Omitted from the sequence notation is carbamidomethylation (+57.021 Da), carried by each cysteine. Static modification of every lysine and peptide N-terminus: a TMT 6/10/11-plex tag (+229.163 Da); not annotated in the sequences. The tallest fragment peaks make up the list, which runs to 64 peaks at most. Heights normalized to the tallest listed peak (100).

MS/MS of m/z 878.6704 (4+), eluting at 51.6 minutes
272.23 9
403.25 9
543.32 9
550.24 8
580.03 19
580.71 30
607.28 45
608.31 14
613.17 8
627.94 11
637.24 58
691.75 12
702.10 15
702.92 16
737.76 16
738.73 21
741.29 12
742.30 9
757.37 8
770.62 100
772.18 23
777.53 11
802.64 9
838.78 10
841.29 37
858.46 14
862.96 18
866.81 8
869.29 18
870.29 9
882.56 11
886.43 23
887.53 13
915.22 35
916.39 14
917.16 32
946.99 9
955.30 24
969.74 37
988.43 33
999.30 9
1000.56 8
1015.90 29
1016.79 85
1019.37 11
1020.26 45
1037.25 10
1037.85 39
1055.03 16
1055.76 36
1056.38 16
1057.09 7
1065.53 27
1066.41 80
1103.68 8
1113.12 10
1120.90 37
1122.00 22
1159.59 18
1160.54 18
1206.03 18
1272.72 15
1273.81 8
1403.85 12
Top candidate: VAEDLESEGLMAEEVQAVQQQEVYGM[Oxidation]MPR [likely, 75%]; VAEDLESEGLMAEEVQAVQQQEVYGMM[Oxidation]PR [long shot, 25%]
Protein's organism: Homo sapiens
Fragment assignments (first sequence):
y6	770.62
y5	607.28
y14(2+)	841.29
y19(2+) or b19-H2O(2+)	1120.90
b17(2+)	1015.90
b18(2+)	1065.53
y16(2+)	955.30
b6	886.43
y21(2+)	1206.03
y7	869.29
b9	1159.59
y18(2+)	1055.03
b10	1272.72
y5 M+1	608.31
b6 M+1	887.53
b11	1403.85
y11(2+)	691.75
y17(2+)	1019.37
y10(2+)	627.94
y7 M+1	870.29
y2	272.23
b13(2+)	802.64
y3	403.25
b10 M+1	1273.81
y4	550.24
b5	757.37
b14(2+)	866.81

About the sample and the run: The sample was sourced from Homo sapiens. Recorded for this sample: material: cell line lysate. Protease: trypsin. The instrument was Orbitrap Fusion, and the fragmentation method was CID. Fragments were measured at unit resolution, so match them within 0.5 m/z.